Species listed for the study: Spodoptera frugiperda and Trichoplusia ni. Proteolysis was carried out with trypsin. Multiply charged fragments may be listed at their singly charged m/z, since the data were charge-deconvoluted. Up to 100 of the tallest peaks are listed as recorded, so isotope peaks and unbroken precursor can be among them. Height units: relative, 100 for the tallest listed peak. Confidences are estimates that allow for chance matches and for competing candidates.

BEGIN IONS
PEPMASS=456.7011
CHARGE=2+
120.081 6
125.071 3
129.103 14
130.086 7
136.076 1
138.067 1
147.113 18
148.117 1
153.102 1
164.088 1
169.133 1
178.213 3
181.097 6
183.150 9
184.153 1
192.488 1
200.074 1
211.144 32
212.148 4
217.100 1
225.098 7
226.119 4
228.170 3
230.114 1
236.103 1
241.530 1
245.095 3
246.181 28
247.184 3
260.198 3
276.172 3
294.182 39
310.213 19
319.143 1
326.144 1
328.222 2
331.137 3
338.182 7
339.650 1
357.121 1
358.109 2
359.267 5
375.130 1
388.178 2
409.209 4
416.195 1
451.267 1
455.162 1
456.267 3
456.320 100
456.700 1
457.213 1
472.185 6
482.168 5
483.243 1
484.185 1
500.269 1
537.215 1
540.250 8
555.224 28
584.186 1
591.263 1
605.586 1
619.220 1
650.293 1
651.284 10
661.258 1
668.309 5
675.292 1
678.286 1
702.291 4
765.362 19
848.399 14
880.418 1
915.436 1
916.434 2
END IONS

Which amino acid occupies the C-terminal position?
K (lysine).

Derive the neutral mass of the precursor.
The value is 911.388 Da, the product of (m/z − 1.00728) and 2.

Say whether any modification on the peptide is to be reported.
Yes, this peptide carries oxidation on M1.

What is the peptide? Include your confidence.
M[+15.9949]PQMDFK
Certainty: high
Could also be: none in contention

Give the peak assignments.
120.081 [immonium F], 129.103 [y1-H2O], 130.086 [y1-NH3], 147.113 [y1], 148.117 [y1 M+1], 181.097 [b2-CH4SO], 217.100 [a2], 245.095 [b2], 276.172 [y2-H2O], 294.182 [y2], 326.144 [y5-NH3++], 409.209 [y3], 456.700 [precursor++], 472.185 [int(PQMD)], 540.250 [y4], 555.224 [b5-CH4SO], 619.220 [b5], 650.293 [y5-H2O], 651.284 [y5-NH3], 668.309 [y5], 702.291 [b6-CH4SO], 765.362 [y6]

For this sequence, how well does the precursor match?
Against the calculated m/z of 456.7013, the error is -0.5 ppm.